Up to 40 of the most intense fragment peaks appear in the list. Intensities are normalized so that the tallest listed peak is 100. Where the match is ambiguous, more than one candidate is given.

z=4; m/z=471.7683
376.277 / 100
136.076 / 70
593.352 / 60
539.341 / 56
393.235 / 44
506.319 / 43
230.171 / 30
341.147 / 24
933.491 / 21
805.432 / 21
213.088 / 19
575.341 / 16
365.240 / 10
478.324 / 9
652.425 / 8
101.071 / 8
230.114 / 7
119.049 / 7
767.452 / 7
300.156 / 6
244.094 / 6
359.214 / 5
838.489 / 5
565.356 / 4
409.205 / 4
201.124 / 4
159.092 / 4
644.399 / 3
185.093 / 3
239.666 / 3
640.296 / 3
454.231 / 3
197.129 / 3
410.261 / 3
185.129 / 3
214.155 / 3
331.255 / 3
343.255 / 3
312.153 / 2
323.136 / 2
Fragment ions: y1 (376.28), imm. Y (136.08), b3 (593.35), y2 (539.34), b1 (393.24), b2 (506.32), cleaved tag (230.17), internal PDQ (341.15), b6 (933.49), b5 (805.43), internal PD (213.09), b3-H2O (575.34), a1 (365.24), a2 (478.32), y3 (652.43), imm. Q (101.07), y4 (767.45), internal LAD (300.16), internal DQ (244.09), y5 (838.49), a3 (565.36), internal IS (201.12), internal SP (185.09), internal PDQLAD (640.30), internal PDQL (454.23), internal LA (185.13)
Candidate: [TMT6plex]-YISPDQLADLYK[TMT6plex] - 99%
Modified residues: a TMT 6/10/11-plex tag on the N-terminus and a TMT 6/10/11-plex tag on K12; Monoisotopic mass: 1883.0446 Da; Error: -0.3 ppm; Explained intensity: 92%; Bonds covered: 10 of 11; Protein match: Alpha-enolase (ENO1, P06733); Location: 270-281

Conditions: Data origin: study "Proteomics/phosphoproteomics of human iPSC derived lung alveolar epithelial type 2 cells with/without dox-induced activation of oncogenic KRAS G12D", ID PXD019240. The sample was obtained from Homo sapiens. Conditions of this sample: strain: iPSC line with NKX2-1 GFP and SFTPC tdTomato reporters; material: iPSC-derived alveolar epithelial type 2 cells; genotype: doxycycline-inducible KRAS G12D in AAVS1; extract: whole proteome; tmt mix: doxycycline vs vehicle. The digestion used trypsin. Spectrometer: Q Exactive HF-X. Fragment peaks have been charge-reduced to 1+ wherever their charge could be determined.